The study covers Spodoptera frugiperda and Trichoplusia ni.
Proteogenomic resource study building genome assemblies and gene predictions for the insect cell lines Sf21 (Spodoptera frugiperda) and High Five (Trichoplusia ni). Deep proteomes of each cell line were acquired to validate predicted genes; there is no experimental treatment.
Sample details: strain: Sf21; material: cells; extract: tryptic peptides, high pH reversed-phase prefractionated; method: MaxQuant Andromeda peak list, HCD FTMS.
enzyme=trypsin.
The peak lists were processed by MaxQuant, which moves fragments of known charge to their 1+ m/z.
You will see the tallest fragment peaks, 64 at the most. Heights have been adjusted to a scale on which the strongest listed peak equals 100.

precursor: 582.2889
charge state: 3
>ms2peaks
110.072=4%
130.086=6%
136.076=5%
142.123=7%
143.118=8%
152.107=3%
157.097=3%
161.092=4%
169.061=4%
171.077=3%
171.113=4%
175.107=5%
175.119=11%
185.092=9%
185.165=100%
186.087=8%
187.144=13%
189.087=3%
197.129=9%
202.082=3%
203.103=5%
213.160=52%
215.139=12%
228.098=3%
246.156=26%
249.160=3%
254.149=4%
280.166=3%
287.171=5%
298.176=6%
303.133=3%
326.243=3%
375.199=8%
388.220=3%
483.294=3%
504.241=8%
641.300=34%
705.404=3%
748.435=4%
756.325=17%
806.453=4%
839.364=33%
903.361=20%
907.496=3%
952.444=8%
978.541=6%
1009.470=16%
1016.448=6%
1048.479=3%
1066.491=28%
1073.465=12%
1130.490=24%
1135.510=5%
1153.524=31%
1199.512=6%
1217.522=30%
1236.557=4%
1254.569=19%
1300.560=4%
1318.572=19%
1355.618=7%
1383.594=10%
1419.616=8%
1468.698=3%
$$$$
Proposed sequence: LVLTTSGGIM(+15.99)DHEEAR - 0.99
PTMs: oxidation on M10
Elemental formula: C72H121N21O27S
Precursor mass error: -0.7 ppm
Explained intensity: 85%
Protein match: 40S ribosomal protein S15Aa (LOC118267106, A0A2H1VY86)
Measured neutral mass: 1743.845 Da
Order not shown by the fragments: L1-V2
Annotation: 110.072 imm. H | 143.118 internal GI-CO | 161.092 internal TS-CO | 171.077 internal TS-H2O | 171.113 internal GI | 175.107 internal TT-CO | 175.119 y1 | 185.092 internal TT-H2O | 185.165 a2 | 187.144 internal LT-CO | 189.087 internal TS | 197.129 internal LT-H2O | 202.082 internal SGG | 203.103 internal TT | 213.160 b2 | 215.139 internal LT | 246.156 y2 | 326.243 b3 | 375.199 y3 | 504.241 y4 | 641.300 y5 | 756.325 y6 | 839.364 y7-CH4SO | 903.361 y7 | 952.444 y8-CH4SO | 1009.470 y9-CH4SO | 1016.448 y8 | 1066.491 y10-CH4SO | 1073.465 y9 | 1130.490 y10 | 1153.524 y11-CH4SO | 1199.512 y11-H2O | 1217.522 y11 | 1254.569 y12-CH4SO | 1300.560 y12-H2O | 1318.572 y12 | 1355.618 y13-CH4SO | 1419.616 y13 | 1468.698 y14-CH4SO